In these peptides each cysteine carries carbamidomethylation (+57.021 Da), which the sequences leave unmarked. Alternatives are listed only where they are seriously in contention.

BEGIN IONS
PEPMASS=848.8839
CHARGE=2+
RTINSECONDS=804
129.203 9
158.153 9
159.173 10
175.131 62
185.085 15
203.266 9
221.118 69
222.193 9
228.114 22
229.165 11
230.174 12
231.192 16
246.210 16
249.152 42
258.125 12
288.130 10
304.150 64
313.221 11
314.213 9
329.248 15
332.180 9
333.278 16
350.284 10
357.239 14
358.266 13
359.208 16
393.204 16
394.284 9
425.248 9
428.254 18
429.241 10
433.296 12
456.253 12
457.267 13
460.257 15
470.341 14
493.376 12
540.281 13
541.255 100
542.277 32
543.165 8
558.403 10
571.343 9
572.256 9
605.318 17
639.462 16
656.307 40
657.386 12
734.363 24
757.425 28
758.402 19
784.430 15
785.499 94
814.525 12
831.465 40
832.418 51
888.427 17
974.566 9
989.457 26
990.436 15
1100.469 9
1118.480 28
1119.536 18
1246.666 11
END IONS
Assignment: TFTTQETMTN[+0.9840]AHSAR
ID confidence: 0.40
Next best: TFTTQETMTNAHSAR[+0.9840] (0.10)
Too few site-determining ions to place the modification firmly.
Matched peaks for the first candidate: {"y6": 656.307, "y8": 888.427, "y9": 989.457, "y10": 1118.480, "y10-H2O": 1100.469}

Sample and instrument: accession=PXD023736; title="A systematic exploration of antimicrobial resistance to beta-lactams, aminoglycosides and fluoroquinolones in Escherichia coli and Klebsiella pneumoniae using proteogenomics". The sample was obtained from Escherichia coli. Experimental condition: material: cell pellet; medium: Mueller-Hinton II broth; time: overnight culture. Enzymatic digestion was performed using trypsin. Instrument = Orbitrap Fusion Lumos; fragmentation = HCD.